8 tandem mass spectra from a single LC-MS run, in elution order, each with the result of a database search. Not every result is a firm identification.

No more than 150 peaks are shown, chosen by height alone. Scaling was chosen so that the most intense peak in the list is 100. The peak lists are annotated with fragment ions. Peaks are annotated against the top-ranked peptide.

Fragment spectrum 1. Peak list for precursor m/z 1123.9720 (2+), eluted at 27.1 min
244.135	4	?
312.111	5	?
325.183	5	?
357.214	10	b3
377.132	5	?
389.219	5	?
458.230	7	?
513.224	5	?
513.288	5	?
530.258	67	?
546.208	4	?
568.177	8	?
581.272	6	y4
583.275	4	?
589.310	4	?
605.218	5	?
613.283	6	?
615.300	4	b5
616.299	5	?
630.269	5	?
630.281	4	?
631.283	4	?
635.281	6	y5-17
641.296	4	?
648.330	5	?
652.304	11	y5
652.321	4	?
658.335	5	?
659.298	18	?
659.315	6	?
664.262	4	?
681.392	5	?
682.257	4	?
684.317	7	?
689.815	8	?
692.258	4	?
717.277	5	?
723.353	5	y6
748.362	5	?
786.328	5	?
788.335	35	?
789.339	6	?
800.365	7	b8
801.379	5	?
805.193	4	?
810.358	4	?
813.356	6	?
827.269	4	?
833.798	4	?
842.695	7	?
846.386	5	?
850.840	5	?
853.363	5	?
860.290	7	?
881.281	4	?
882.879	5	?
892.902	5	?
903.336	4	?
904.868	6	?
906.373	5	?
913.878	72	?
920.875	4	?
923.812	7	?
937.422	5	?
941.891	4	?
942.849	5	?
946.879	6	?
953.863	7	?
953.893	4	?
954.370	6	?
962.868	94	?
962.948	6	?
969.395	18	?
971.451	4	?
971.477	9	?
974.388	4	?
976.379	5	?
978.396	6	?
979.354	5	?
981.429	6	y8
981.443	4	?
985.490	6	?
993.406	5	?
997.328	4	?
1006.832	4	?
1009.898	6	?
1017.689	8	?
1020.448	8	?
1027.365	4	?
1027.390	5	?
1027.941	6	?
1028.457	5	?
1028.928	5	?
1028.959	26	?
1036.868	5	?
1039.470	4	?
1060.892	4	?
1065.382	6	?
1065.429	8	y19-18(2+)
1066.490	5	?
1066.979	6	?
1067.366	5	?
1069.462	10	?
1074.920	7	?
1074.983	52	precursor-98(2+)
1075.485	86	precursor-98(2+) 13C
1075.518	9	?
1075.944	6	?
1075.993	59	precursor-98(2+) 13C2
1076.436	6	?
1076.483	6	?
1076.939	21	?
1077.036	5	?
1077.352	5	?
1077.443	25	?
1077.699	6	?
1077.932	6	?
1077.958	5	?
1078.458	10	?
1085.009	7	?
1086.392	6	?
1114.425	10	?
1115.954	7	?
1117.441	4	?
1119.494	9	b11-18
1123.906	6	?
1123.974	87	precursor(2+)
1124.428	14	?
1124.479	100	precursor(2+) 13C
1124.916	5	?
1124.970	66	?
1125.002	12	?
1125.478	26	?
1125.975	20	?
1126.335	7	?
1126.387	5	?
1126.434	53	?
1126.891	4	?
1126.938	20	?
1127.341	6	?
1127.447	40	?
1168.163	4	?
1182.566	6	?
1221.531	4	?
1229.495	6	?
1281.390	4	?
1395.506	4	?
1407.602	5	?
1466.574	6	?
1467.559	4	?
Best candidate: VEKEEAGGGIS(+79.97)EEEAAQYDR [90%]
Observed mass: 2245.929 Da; Order not fixed by the main ion series: V1-K3, A6-G8, G9-E12, Q17-R20

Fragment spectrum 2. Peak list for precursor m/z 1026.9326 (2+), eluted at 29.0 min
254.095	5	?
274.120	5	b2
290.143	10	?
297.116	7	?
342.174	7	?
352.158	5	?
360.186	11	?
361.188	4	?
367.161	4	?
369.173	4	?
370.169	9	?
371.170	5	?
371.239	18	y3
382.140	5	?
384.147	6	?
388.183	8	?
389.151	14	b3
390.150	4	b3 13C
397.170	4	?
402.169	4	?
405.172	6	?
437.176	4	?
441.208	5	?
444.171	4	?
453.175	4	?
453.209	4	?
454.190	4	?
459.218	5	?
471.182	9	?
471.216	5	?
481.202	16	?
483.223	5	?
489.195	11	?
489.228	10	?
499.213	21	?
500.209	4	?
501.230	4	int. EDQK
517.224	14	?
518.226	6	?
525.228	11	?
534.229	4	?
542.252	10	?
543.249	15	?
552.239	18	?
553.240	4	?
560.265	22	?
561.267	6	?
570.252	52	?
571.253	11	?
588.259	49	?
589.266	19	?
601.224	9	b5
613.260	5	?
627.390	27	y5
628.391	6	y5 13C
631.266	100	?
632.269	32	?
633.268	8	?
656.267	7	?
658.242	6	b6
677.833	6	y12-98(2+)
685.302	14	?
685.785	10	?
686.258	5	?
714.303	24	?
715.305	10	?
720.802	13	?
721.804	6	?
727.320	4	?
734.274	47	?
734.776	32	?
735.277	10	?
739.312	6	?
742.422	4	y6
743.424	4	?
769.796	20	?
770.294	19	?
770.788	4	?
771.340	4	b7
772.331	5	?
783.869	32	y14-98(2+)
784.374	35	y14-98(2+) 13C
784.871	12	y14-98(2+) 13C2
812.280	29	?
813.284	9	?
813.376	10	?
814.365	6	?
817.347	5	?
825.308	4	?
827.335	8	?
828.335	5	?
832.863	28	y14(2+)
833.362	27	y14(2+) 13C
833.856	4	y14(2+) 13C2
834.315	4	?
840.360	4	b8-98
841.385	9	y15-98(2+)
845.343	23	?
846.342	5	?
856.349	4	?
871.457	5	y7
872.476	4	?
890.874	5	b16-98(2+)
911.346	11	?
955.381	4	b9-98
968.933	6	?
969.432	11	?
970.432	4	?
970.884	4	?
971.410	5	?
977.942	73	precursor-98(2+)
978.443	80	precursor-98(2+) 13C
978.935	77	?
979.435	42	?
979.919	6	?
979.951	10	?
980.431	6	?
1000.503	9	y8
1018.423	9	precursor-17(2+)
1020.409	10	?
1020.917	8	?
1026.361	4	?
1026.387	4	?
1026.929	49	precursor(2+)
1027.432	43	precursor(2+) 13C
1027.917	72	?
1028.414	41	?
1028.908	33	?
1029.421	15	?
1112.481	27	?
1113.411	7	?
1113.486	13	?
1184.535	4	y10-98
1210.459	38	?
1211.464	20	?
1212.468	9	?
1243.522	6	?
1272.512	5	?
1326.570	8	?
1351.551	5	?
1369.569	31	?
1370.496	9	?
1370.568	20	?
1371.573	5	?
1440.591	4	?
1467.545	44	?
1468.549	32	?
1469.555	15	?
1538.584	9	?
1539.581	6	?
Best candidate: LC(+57.02)DPDGLS(+79.97)DEEDQKPVR [99%]
Observed mass: 2051.851 Da; Order not fixed by the main ion series: L1-C2, P4-D5, S8-D9, Q13-K14, P15-R17

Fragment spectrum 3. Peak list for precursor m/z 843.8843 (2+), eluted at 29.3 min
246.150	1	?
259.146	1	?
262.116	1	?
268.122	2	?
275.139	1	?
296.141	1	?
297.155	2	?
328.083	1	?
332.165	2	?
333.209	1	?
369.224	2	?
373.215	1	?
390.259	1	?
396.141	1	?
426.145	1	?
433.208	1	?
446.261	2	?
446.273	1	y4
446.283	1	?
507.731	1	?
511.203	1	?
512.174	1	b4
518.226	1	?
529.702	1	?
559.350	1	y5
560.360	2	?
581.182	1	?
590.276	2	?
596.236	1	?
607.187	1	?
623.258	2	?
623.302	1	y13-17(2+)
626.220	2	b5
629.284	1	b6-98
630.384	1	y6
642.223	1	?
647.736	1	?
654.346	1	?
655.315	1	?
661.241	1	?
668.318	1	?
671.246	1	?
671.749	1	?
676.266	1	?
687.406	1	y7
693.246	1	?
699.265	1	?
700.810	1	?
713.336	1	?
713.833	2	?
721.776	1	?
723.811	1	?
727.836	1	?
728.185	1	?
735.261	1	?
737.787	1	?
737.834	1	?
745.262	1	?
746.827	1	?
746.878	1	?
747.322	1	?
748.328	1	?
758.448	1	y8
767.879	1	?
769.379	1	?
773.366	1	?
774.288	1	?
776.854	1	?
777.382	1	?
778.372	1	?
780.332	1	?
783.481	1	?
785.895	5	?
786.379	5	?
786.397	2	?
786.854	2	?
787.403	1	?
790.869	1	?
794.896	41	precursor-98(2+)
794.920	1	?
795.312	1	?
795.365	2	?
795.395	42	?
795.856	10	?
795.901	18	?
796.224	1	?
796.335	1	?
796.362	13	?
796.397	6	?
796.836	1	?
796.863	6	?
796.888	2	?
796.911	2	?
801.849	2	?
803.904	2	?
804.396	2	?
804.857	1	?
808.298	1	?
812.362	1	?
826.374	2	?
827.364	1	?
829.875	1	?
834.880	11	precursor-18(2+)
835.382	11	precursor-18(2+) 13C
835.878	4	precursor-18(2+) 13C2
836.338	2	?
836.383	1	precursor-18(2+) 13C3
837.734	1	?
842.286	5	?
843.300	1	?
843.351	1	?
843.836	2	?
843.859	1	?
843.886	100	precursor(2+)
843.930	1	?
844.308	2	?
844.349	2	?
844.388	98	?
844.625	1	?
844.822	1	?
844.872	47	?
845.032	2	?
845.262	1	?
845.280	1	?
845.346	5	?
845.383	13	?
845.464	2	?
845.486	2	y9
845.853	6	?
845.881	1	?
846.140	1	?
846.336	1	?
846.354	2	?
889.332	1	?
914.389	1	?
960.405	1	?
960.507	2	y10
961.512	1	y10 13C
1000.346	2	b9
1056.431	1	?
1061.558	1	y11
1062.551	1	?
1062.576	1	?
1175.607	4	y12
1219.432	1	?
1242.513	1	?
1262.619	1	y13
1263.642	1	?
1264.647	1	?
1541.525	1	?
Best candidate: KES(+79.97)SNTDSAGALGTLR [75%]; KESS(+79.97)NTDSAGALGTLR [25%]
Positional isomers that this scan does not fully resolve.
Observed mass: 1685.754 Da

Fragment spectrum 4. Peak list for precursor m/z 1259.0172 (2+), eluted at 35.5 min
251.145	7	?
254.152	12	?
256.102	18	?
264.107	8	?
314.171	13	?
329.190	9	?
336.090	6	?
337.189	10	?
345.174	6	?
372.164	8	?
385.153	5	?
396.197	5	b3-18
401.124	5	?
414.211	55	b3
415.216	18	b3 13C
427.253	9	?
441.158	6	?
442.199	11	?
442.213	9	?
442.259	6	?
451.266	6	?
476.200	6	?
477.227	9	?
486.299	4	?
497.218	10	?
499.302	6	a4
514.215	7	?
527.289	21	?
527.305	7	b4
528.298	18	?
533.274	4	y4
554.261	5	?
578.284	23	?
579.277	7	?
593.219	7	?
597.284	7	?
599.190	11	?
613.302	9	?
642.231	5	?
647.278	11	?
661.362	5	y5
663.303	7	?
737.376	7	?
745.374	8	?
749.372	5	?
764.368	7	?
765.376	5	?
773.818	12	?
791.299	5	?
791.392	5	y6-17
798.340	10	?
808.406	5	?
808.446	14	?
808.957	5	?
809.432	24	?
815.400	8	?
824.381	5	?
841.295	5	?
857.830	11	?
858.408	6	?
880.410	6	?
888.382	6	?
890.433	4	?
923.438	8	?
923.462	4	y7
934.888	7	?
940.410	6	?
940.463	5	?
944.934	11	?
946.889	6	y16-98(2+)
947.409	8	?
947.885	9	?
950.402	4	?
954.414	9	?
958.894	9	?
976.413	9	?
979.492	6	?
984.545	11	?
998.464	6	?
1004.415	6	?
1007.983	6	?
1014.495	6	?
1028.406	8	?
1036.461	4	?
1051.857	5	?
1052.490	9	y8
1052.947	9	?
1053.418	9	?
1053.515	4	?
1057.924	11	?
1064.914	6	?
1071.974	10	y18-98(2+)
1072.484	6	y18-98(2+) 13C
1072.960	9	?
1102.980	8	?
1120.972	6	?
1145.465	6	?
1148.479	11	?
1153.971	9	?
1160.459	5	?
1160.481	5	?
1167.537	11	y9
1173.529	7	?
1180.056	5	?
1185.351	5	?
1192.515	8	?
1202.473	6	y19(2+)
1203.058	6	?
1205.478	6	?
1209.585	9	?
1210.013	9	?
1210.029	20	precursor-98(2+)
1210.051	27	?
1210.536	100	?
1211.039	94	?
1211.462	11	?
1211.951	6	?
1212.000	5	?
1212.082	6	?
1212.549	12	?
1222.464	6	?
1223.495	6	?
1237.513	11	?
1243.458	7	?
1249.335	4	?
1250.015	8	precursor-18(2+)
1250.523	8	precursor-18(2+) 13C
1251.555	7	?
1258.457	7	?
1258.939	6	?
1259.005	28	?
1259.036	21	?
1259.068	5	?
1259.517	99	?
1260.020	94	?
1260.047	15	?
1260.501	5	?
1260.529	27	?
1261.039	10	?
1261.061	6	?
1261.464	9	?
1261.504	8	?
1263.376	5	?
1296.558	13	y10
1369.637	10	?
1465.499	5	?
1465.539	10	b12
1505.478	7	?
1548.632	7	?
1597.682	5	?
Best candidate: IYHLPDAES(+79.97)DEDEDFKEQTR [90%]
Observed mass: 2516.020 Da; Order not fixed by the main ion series: Y2-H3, P5-D10, D14-F15, E17-R20

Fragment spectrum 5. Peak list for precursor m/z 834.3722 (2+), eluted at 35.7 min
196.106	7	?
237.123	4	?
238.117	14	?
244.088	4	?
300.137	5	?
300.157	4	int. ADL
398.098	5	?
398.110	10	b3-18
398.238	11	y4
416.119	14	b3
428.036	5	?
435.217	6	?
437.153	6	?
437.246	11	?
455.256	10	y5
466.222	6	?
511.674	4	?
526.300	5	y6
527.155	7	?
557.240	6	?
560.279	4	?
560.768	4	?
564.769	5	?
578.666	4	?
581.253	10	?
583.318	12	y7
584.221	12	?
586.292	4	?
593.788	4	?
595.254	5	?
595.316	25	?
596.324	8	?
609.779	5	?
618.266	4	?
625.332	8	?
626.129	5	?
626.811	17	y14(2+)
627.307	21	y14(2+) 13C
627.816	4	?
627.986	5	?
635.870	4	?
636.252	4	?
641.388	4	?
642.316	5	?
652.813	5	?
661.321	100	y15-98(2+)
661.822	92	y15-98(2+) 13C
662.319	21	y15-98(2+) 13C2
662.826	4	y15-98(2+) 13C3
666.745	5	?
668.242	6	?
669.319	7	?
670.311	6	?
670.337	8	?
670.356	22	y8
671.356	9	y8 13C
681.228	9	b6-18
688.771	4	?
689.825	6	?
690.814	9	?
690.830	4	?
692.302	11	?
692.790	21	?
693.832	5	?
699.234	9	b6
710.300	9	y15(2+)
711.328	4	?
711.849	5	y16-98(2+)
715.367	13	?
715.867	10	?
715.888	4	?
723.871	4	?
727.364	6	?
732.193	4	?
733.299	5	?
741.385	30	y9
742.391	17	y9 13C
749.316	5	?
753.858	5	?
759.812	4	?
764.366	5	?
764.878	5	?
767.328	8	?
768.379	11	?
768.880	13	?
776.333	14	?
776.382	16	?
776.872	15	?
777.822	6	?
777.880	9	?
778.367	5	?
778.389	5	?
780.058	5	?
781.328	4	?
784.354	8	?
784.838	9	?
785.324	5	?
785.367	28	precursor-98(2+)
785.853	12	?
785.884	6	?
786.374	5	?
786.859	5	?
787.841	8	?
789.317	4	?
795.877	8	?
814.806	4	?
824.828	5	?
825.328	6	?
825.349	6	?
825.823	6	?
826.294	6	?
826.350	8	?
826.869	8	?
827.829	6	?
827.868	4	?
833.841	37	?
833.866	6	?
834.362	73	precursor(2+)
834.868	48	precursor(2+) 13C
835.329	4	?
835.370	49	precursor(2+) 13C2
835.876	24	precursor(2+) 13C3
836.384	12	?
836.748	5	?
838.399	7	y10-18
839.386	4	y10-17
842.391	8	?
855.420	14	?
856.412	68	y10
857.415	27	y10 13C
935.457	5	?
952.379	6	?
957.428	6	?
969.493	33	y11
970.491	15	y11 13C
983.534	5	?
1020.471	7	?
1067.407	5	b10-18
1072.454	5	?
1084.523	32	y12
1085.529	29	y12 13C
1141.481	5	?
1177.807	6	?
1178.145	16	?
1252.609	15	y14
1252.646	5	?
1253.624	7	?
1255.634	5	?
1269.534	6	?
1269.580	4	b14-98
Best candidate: FTS(+79.97)PADLDASGAGPGPK [98%]
Observed mass: 1666.730 Da; Order not fixed by the main ion series: F1-T2, P4-A5, P14-K17

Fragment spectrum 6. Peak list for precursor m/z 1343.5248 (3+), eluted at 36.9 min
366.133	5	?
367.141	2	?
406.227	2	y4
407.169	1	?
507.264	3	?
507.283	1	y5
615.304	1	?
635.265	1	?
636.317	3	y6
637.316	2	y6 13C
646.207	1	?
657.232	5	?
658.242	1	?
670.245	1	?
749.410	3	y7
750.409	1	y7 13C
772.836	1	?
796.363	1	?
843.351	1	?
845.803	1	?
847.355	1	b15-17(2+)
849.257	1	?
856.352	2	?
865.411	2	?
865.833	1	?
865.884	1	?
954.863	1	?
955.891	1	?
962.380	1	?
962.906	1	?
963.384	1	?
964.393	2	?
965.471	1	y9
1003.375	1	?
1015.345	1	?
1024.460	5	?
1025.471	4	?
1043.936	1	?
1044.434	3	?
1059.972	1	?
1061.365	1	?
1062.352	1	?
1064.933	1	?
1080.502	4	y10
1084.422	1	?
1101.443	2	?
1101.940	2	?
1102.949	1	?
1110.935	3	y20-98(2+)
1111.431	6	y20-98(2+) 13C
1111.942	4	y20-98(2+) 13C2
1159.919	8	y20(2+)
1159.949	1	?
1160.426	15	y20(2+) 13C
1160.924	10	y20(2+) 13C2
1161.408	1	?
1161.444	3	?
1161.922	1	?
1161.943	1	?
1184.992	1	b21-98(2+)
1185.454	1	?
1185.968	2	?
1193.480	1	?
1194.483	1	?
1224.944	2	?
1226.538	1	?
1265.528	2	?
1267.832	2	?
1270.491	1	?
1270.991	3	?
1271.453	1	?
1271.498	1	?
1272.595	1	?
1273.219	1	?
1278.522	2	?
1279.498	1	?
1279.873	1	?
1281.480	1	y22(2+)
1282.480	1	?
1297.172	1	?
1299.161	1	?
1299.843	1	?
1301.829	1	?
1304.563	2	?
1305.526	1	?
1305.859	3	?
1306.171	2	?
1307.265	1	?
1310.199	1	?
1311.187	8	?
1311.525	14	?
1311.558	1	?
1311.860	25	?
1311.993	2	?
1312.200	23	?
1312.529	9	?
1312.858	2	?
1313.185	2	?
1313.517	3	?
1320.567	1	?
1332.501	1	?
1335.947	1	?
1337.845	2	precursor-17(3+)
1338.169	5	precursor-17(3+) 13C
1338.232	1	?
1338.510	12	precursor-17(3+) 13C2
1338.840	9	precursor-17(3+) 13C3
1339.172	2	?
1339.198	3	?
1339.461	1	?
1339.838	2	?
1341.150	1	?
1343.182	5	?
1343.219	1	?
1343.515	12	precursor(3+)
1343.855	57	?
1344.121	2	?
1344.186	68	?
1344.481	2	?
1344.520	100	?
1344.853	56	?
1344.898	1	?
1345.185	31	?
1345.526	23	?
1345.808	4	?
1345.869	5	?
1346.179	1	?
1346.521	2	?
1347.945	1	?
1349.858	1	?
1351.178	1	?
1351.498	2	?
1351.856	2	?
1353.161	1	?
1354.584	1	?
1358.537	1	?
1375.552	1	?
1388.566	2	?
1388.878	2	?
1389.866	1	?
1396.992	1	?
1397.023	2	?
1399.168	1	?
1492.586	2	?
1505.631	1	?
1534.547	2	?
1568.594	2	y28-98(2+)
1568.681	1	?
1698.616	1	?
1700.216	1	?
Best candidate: TINNQHSVESQDNDQPDYDS(+79.97)VAS(+79.97)DEDTDLETTASK [40%]; TINNQHSVESQDNDQPDY(+79.97)DSVAS(+79.97)DEDTDLETTASK [10%]
Positional isomers that this scan does not fully resolve.
Observed mass: 4027.553 Da

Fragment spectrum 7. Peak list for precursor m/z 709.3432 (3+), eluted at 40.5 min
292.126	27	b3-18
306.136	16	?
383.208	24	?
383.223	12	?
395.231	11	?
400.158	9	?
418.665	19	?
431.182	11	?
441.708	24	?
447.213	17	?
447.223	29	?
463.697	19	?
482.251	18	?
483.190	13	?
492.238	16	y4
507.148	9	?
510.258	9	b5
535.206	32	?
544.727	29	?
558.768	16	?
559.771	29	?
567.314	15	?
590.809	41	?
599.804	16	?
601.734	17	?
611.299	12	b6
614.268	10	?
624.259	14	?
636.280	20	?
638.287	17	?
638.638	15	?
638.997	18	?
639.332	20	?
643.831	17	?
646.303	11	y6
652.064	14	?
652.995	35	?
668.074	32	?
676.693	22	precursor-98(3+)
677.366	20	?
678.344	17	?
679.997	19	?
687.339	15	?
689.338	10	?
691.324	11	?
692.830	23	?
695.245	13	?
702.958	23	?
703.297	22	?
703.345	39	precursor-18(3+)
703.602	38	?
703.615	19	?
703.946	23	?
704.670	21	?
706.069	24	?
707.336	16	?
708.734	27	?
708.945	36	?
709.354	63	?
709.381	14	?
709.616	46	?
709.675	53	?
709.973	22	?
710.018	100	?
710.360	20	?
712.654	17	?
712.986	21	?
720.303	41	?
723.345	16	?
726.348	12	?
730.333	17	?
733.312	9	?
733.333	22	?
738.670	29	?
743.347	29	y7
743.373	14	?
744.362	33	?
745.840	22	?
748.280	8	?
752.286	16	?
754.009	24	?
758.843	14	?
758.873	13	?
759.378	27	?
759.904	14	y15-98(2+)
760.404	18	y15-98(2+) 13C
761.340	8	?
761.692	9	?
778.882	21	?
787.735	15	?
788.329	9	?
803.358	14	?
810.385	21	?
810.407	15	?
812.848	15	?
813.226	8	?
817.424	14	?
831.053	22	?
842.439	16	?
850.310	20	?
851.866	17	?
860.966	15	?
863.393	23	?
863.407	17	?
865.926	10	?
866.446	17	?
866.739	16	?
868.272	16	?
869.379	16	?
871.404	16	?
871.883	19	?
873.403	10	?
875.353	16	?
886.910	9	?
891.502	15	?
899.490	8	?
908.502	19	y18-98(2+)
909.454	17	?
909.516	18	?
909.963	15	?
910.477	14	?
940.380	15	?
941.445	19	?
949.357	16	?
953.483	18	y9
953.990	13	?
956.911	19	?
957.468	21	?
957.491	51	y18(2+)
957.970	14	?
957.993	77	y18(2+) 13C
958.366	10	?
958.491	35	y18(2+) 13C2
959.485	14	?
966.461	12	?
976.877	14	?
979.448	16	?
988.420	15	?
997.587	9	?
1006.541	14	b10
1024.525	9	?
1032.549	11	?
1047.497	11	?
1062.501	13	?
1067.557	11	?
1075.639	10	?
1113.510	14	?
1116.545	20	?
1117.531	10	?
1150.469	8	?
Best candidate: DPPSITPAVKS(+79.97)PLPGPSEEK [80%]; DPPSIT(+79.97)PAVKSPLPGPSEEK [10%]
Positional isomers that this scan does not fully resolve.
Observed mass: 2125.008 Da

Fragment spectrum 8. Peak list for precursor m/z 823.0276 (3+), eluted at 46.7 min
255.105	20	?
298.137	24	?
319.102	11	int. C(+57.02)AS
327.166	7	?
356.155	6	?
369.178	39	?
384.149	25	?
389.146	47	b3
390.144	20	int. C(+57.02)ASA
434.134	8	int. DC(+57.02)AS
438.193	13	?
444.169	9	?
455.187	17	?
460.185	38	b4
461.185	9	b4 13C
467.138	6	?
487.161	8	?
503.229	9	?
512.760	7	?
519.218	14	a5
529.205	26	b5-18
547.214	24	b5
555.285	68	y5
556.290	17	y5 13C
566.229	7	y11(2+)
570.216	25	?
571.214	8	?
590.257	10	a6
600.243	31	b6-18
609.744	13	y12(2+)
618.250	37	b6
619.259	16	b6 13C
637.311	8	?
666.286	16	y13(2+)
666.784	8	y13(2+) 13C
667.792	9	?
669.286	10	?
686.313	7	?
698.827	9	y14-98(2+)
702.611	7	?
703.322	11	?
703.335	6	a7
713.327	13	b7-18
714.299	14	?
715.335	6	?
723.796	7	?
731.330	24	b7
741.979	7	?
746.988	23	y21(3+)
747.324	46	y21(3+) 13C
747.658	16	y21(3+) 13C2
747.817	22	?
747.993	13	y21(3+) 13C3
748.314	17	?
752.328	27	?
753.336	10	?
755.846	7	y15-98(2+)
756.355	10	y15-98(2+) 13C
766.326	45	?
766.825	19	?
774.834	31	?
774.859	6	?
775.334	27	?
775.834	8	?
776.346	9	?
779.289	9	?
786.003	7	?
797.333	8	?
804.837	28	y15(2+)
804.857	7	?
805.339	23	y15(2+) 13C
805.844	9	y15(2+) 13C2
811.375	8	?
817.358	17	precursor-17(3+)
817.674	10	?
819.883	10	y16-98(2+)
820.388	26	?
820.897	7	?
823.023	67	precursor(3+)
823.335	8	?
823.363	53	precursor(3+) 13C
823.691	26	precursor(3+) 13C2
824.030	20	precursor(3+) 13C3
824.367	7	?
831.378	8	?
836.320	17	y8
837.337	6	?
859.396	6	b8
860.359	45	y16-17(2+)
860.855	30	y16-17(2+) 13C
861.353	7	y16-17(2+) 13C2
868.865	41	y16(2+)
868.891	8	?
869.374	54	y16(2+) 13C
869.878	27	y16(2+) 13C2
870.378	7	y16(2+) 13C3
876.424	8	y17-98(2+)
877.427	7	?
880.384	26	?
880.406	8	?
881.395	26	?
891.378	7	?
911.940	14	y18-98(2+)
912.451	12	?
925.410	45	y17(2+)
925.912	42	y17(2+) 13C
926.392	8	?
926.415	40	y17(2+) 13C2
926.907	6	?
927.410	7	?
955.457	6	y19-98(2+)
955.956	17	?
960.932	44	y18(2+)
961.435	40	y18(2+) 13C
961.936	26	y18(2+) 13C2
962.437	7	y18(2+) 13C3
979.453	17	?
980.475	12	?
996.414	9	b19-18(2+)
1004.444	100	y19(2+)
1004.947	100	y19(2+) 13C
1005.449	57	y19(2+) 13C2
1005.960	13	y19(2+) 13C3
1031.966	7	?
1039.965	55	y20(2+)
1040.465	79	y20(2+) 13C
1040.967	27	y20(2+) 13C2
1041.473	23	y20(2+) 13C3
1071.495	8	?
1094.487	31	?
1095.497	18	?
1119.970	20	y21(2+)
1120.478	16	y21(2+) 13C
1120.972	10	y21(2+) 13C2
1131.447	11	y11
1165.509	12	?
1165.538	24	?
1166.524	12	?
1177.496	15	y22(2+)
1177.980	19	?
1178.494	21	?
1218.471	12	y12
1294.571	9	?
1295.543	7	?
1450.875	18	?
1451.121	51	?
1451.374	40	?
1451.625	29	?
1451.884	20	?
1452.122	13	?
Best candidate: LDC(+57.02)ASAIQNYLSGTHGGS(+79.97)PGPER [95%]
Observed mass: 2466.061 Da; Order not fixed by the main ion series: N9-Y10, G13-H15, G16-S18, P19-R23

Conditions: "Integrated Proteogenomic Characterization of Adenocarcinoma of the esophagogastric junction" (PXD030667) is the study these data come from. The sample originates from Homo sapiens. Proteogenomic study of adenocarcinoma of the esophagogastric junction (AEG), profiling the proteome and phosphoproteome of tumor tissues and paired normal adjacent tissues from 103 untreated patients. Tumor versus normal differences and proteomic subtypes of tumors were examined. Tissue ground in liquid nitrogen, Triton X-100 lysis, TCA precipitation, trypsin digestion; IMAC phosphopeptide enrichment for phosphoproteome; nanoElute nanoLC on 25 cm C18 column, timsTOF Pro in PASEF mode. Cleavage enzyme: trypsin.